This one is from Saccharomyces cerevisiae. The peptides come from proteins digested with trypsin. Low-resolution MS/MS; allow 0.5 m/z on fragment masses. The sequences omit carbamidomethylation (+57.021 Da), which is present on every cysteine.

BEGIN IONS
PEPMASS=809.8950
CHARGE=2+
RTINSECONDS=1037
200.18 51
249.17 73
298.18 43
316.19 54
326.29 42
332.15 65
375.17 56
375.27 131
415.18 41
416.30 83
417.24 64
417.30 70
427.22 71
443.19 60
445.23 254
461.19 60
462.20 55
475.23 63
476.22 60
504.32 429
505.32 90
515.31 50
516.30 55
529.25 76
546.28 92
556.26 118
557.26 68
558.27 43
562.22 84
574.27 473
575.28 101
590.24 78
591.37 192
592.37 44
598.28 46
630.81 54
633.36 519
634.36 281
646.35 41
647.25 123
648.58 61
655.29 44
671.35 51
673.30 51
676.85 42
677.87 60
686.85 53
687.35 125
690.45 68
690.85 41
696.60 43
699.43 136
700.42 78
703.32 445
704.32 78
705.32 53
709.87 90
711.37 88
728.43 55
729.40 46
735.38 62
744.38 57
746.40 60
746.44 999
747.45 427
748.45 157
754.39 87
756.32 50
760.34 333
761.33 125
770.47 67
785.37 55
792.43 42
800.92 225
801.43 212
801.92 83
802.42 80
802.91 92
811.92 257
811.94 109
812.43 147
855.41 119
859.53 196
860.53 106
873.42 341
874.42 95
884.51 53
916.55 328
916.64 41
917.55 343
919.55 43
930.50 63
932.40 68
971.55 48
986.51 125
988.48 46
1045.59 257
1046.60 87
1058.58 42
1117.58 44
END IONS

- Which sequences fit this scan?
  1) LSDEEEGILEESIR, 99%

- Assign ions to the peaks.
  298.18 is b3-H2O; 316.19 is b3; 375.27 is y3; 427.22 is b4-H2O; 445.23 is b4; 504.32 is y4; 505.32 is y4 M+1; 546.28 is a5; 556.26 is b5-H2O; 574.27 is b5; 575.28 is b5 M+1; 633.36 is y5; 634.36 is y5 M+1; 703.32 is b6; 704.32 is b6 M+1; 709.87 is y12 2+; 728.43 is y6-H2O; 746.44 is y6; 747.45 is y6 M+1; 760.34 is b7; 761.33 is b7 M+1; 800.92 is precursor-H2O 2+; 855.41 is b8-H2O; 859.53 is y7; 860.53 is y7 M+1; 873.42 is b8; 874.42 is b8 M+1; 916.55 is y8; 986.51 is b9; 1045.59 is y9; 1046.60 is y9 M+1

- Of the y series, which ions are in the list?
  y3, y4, y5, y6, y7, y8, y9 and y12.

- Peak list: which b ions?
  b3, b4, b5, b6, b7, b8 and b9.

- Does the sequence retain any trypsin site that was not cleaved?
  Zero.